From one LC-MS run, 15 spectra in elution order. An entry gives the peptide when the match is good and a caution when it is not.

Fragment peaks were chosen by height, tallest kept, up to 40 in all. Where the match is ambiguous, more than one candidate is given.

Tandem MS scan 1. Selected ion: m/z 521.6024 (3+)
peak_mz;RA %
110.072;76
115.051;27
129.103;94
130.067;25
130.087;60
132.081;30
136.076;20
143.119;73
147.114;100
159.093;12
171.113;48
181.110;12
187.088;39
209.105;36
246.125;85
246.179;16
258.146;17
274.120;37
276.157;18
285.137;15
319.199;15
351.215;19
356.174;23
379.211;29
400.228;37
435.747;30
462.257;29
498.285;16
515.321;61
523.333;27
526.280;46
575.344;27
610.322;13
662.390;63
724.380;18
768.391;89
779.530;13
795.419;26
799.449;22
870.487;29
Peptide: KTDAQSEEVISVEK, probability 45% or KTDAQSEEVLSVEK, probability 45%
These differ only by I and L, which have the same mass.
Peaks accounted for, taking the likeliest candidate: 129.103 = y1-H2O; 130.067 = y2-NH3 2+; 130.087 = y1-NH3; 147.114 = y1; 258.146 = y2-H2O; 276.157 = y2; 462.257 = y4; 575.344 = y5

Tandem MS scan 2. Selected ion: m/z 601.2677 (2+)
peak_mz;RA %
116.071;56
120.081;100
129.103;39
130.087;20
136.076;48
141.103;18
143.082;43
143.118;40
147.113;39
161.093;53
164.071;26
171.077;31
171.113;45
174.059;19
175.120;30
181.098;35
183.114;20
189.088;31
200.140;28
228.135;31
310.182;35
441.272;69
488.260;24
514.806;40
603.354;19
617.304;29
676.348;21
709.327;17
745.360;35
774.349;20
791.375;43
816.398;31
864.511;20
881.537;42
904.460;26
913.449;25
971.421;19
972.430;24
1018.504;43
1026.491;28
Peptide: [Acetyl]-MDPAQEAQNR, probability 90%
Monoisotopic mass: 1200.5193 Da; Mass error: +1.3 ppm; Order not shown by the fragments: A7-N9
Peaks accounted for: 174.059 = b1; 175.120 = y1; 488.260 = y4; 617.304 = y5; 745.360 = y6; 816.398 = y7; 913.449 = y8

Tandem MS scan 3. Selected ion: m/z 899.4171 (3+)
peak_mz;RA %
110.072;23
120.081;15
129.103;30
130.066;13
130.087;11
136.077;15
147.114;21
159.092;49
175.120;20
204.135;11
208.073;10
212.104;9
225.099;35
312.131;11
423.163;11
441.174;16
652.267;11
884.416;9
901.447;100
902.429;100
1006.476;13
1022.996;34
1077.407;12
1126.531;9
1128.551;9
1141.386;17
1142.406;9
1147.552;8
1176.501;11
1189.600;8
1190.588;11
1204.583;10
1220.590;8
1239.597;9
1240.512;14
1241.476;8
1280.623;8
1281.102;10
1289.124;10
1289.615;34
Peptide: SHSEPNPPEFGAAADGDADRNMILGK, probability 90%
Monoisotopic mass: 2695.2296 Da; Mass error: -0.1 ppm; Order not shown by the fragments: S1-H2, P5-N6, P7-D15, G16-L24
Peaks accounted for: 110.072 = immonium H; 120.081 = immonium F; 129.103 = y1-H2O; 130.087 = y1-NH3; 147.114 = y1; 204.135 = y2; 225.099 = b2; 312.131 = b3; 423.163 = b4-H2O; 441.174 = b4; 652.267 = b6; 1022.996 = y20 2+; 1128.551 = y22 2+; 1189.600 = y11

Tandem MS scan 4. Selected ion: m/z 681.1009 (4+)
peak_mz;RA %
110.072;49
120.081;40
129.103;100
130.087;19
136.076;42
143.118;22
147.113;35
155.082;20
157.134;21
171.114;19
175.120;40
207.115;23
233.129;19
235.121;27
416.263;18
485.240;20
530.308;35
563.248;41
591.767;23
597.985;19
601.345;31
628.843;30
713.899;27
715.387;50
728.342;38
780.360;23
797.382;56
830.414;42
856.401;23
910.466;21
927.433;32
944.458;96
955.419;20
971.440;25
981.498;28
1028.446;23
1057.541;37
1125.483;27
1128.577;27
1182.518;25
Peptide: LKDPNVHGIGAPGIGIGPGDQGTMTYR, probability 90%
Monoisotopic mass: 2720.3704 Da; Mass error: +1.5 ppm; Order not shown by the fragments: L1-G13, I14-G15, G22-Y26
Peaks accounted for: 110.072 = immonium H; 136.076 = immonium Y; 175.120 = y1; 563.248 = y10 2+; 591.767 = y11 2+; 628.843 = b13 2+; 713.899 = b15 2+; 728.342 = y6; 856.401 = y7; 971.440 = y8; 1028.446 = y9; 1125.483 = y10; 1182.518 = y11
Probable second peptide in the scan: IGANEPSQLAINDNANGLAR, 3+, precursor 680.02. Ions: 171.114 = b2; 416.263 = y4; 485.240 = b5; 530.308 = y5; 601.345 = y6; 715.387 = y7; 797.382 = b8; 830.414 = y8; 910.466 = b9; 944.458 = y9; 981.498 = b10; 1057.541 = y10; 1128.577 = y11

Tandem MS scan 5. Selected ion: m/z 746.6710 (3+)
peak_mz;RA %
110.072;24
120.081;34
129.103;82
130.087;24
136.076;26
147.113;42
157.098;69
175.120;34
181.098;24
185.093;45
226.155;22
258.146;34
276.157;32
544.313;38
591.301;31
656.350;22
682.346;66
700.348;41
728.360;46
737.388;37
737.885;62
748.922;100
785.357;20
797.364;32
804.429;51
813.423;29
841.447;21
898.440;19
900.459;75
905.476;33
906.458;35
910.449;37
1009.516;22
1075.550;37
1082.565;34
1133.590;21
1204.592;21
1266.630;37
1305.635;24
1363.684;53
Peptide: SDDETM[Oxidation]ANYIALLNHEETR, probability 60%
Peaks accounted for: 110.072 = immonium H; 136.076 = immonium Y; 175.120 = y1; 728.360 = y12-NH3 2+; 785.357 = y6; 898.440 = y7; 1082.565 = y9

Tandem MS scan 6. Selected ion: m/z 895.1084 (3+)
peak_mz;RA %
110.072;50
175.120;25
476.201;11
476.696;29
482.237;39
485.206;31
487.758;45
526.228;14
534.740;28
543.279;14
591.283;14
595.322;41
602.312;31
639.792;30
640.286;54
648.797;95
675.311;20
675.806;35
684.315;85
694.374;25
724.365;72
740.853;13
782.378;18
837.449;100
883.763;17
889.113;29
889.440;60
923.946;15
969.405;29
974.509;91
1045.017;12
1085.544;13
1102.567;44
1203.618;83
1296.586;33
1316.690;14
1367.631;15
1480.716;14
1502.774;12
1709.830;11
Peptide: QESDRHTDVLDAITQHLEIGSYR, probability 99%
Monoisotopic mass: 2682.2998 Da; Mass error: +1.3 ppm; Order not shown by the fragments: Q1-D8, G20-Y22
Peaks accounted for: 110.072 = immonium H; 175.120 = y1; 476.201 = b8-H2O 2+; 476.696 = b8-NH3 2+; 482.237 = y4; 485.206 = b8 2+; 487.758 = y8 2+; 526.228 = b9-NH3 2+; 534.740 = b9 2+; 543.279 = y9-NH3 2+; 591.283 = b10 2+; 595.322 = y5; 602.312 = y10 2+; 639.792 = b11-H2O 2+; 640.286 = b11-NH3 2+; 648.797 = b11 2+; 675.311 = b12-H2O 2+; 675.806 = b12-NH3 2+; 684.315 = b12 2+; 694.374 = y12 2+; 724.365 = y6; 740.853 = b13 2+; 782.378 = b14-H2O 2+; 837.449 = y7; 889.113 = p-H2O 3+; 889.440 = p-NH3 3+; 923.946 = b16 2+; 969.405 = b8; 974.509 = y8; 1085.544 = y9-NH3; 1102.567 = y9; 1203.618 = y10; 1296.586 = b11; 1316.690 = y11; 1367.631 = b12; 1480.716 = b13; 1502.774 = y13

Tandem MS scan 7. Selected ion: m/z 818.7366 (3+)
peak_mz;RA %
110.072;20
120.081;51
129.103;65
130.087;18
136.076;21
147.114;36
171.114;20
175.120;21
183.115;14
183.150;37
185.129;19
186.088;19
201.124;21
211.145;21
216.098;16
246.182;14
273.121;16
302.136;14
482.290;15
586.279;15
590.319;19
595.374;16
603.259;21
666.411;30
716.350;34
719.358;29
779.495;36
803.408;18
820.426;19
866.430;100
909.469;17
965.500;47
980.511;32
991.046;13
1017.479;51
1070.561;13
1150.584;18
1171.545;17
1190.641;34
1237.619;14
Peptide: LGPGMM[Oxidation]ISVDLSSGQVFENTEVK, probability 65% or LGPGM[Oxidation]MISVDLSSGQVFENTEVK, probability 35%
The site of the modification is ambiguous.
Peaks accounted for, taking the likeliest candidate: 120.081 = immonium F; 129.103 = y1-H2O; 130.087 = y1-NH3; 147.114 = y1; 171.114 = b2; 183.115 = IS-H2O internal; 186.088 = GQ internal; 201.124 = IS internal; 216.098 = NT internal; 246.182 = y2; 273.121 = SGQ internal; 302.136 = SVD internal; 590.319 = y5; 716.350 = b7; 719.358 = y6; 866.430 = y7; 965.500 = y8; 1017.479 = b10; 1150.584 = y10; 1237.619 = y11

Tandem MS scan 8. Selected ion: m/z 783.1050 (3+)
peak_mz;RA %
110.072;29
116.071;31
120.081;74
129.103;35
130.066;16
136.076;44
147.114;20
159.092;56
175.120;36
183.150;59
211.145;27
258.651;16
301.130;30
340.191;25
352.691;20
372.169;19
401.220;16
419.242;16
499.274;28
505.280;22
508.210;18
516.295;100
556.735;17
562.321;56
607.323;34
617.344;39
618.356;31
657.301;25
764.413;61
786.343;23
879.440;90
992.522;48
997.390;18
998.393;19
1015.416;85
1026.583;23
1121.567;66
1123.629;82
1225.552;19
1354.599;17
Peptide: EHGGILPPPVNIPPMLTVNPVR, probability 90%
Monoisotopic mass: 2346.2882 Da; Mass error: +2.1 ppm; Order not shown by the fragments: E1-L6, P9-V10, N11-I12, P14-V21
Peaks accounted for: 110.072 = immonium H; 175.120 = y1; 352.691 = b7 2+; 401.220 = b8 2+; 499.274 = b10 2+; 505.280 = y9-NH3 2+; 562.321 = y10 2+; 607.323 = b6; 1026.583 = y9; 1123.629 = y10

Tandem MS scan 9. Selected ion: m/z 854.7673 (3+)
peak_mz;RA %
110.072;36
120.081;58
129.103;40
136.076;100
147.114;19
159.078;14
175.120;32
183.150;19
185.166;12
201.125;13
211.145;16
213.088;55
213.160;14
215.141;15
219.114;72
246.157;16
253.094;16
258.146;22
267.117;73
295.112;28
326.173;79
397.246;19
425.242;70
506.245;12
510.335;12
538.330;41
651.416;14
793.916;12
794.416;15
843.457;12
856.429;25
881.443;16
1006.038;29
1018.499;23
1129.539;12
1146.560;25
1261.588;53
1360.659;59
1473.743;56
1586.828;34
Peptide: YMTGVPDIVIIVDQHEEYTALR, probability 99%
Monoisotopic mass: 2561.2836 Da; Mass error: -1.4 ppm; Order not shown by the fragments: Y1-M2, T3-V5, P6-I8, E16-L21
Peaks accounted for: 110.072 = immonium H; 136.076 = immonium Y; 159.078 = TG internal; 175.120 = y1; 185.166 = IV-CO internal; 213.088 = PD internal; 213.160 = IV internal; 258.146 = TGV internal; 267.117 = a2; 295.112 = b2; 326.173 = PDI internal; 425.242 = VPDI internal; 538.330 = PDIVI internal; 651.416 = PDIVII internal; 793.916 = y13 2+; 794.416 = y13 2+ isotope; 843.457 = y14 2+; 881.443 = y7; 1006.038 = y17 2+; 1018.499 = y8; 1129.539 = y9-NH3; 1146.560 = y9; 1261.588 = y10; 1360.659 = y11; 1473.743 = y12; 1586.828 = y13

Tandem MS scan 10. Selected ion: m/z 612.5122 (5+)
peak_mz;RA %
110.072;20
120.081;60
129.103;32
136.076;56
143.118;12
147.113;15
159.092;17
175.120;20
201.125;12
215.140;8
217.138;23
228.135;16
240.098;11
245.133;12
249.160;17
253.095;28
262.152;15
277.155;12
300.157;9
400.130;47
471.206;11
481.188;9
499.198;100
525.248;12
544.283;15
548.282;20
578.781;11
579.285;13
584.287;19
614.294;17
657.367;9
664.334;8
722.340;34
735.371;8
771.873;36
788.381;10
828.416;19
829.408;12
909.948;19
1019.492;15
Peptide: MILDAIEQVGGIYLVTADHGNAEDMVKR, probability 90%
Monoisotopic mass: 3057.5263 Da; Mass error: -0.6 ppm; Order not shown by the fragments: M1-I2, L3-A5, E7-I12, T16-D18, G20-K27
Peaks accounted for: 110.072 = immonium H; 136.076 = immonium Y; 175.120 = y1; 217.138 = a2; 228.135 = GGI internal; 245.133 = b2; 300.157 = LDA internal; 544.283 = b5; 578.781 = y10 2+; 579.285 = y10 2+ isotope; 657.367 = b6; 722.340 = y13 2+; 771.873 = y14 2+; 828.416 = y15 2+; 909.948 = y16 2+; 1019.492 = y9

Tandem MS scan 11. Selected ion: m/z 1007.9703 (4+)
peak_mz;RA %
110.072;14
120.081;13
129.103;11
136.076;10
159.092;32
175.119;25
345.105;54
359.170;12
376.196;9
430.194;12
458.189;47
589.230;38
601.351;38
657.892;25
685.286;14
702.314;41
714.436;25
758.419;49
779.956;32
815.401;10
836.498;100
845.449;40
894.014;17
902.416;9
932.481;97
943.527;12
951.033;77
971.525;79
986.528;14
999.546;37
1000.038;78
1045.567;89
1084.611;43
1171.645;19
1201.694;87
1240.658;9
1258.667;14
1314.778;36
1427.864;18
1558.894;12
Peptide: LNATTEM[Oxidation]MPVTWPNFTNIHPFAPTEQAAGYQEMFK, probability 25% or LNATTEMM[Oxidation]PVTWPNFTNIHPFAPTEQAAGYQEMFK, probability 25% or LNATTEMMPVTWPNFTNIHPFAPTEQAAGYQEM[Oxidation]FK, probability 10%
The site of the modification is ambiguous.
Peaks accounted for, taking the likeliest candidate: 110.072 = immonium H; 120.081 = immonium F; 129.103 = y1-H2O; 136.076 = immonium Y; 159.092 = immonium W; 902.416 = y7

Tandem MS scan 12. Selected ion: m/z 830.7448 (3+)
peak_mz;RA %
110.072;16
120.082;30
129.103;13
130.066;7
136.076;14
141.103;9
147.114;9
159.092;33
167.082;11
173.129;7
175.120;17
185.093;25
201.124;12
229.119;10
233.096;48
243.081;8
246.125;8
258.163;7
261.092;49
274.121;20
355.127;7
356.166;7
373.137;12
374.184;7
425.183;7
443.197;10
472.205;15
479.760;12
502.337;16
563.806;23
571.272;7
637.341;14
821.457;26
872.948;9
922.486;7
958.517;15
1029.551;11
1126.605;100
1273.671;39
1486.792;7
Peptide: EMISWVEENVFPAHGFDITLR, probability 99%
Monoisotopic mass: 2489.2049 Da; Mass error: +3.1 ppm; Order not shown by the fragments: E1-M2, I3-V6, N9-V10, G15-D17, I18-L20
Peaks accounted for: 110.072 = immonium H; 120.082 = immonium F; 159.092 = immonium W; 173.129 = IS-CO internal; 175.120 = y1; 201.124 = IS internal; 229.119 = VE internal; 233.096 = a2; 243.081 = b2-H2O; 246.125 = SW-CO internal; 261.092 = b2; 274.121 = SW internal; 355.127 = EEN-H2O internal; 356.166 = b3-H2O; 373.137 = EEN internal; 443.197 = b4-H2O; 472.205 = VEEN internal; 479.760 = y8 2+; 502.337 = y4; 563.806 = y10 2+; 637.341 = y11 2+; 821.457 = y7; 872.948 = y15 2+; 958.517 = y8; 1029.551 = y9; 1126.605 = y10; 1273.671 = y11; 1486.792 = y13

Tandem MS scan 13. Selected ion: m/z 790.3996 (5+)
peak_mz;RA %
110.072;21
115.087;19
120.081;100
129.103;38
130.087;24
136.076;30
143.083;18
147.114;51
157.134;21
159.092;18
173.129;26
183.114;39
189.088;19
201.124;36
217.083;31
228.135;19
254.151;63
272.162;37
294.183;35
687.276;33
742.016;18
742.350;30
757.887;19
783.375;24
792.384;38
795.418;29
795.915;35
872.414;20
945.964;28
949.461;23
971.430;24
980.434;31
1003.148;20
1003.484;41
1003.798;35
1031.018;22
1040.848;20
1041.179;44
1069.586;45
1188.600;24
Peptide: ISALSEAGVIYVMTHDSIGLGEDGPTHQPIEHLASFR, probability 90%
Monoisotopic mass: 3946.9524 Da; Mass error: +2.3 ppm; Order not shown by the fragments: I1-S2, L4-V9, Y11-H15, D16-I18, G19-L20, G21-D23, G24-Q28, P29-R37
Peaks accounted for: 110.072 = immonium H; 120.081 = immonium F; 136.076 = immonium Y; 173.129 = a2; 183.114 = b2-H2O; 189.088 = SE-CO internal; 201.124 = b2; 217.083 = SE internal; 228.135 = AGV internal; 254.151 = b3-H2O; 272.162 = b3; 795.418 = y14 2+; 795.915 = y14 2+ isotope; 945.964 = y17 2+; 1003.148 = y27 3+; 1003.484 = y27 3+ isotope; 1031.018 = y19 2+; 1040.848 = y28 3+; 1041.179 = y28 3+ isotope; 1069.586 = y9; 1188.600 = y22 2+

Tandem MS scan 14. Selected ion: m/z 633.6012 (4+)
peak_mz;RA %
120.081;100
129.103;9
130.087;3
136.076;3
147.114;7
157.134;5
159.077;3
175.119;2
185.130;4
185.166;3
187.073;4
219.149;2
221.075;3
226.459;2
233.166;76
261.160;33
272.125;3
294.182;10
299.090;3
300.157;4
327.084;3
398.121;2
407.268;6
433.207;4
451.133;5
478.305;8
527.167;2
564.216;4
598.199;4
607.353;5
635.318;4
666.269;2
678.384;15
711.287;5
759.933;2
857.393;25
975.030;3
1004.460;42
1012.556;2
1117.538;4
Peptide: DALAIVAEVMHQIKPEEIIGVAGK, probability 90%
Monoisotopic mass: 2530.3829 Da; Mass error: -2.8 ppm; Order not shown by the fragments: D1-A2, A4-V6, A7-M10, H11-K14, P15-G23
Peaks accounted for: 129.103 = y1-H2O; 130.087 = y1-NH3; 147.114 = y1; 159.077 = a2; 187.073 = b2; 300.157 = b3; 759.933 = y14 2+; 975.030 = y18 2+; 1012.556 = y10

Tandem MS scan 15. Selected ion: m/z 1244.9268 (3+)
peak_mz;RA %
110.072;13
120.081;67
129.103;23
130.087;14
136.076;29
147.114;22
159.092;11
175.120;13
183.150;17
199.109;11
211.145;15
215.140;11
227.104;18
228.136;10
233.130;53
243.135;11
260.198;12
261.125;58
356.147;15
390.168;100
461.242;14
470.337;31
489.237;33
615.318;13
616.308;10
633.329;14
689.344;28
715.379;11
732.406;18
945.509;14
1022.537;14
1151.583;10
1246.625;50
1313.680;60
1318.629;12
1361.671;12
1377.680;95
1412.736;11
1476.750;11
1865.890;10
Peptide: ELLNYVGGVEEDMVDGFPYEVPEEYQNM[Oxidation]PLLK, probability 90%
Monoisotopic mass: 3731.7263 Da; Mass error: +8.6 ppm; Order not shown by the fragments: E1-L2, L3-Y5, V6-V9, E10-D12, M13-E20, P22-E23, Y25-M28, P29-L30
Peaks accounted for: 120.081 = immonium F; 129.103 = y1-H2O; 130.087 = y1-NH3; 136.076 = immonium Y; 147.114 = y1; 183.150 = PL-CO internal; 199.109 = PE-CO internal; 211.145 = PL internal; 215.140 = a2; 227.104 = PE internal; 228.136 = LN internal; 233.130 = PY-CO internal; 243.135 = b2; 260.198 = y2; 261.125 = PY internal; 356.147 = PEE internal; 390.168 = PYE internal; 470.337 = y4; 489.237 = PYEV internal; 615.318 = b5-H2O; 633.329 = b5; 689.344 = y11 2+; 945.509 = b9; 1022.537 = y8; 1151.583 = y9; 1313.680 = y11-CH4SO; 1318.629 = b12; 1377.680 = y11; 1476.750 = y12

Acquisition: The protease used was trypsin. Tandem mass spectra were obtained by HCD.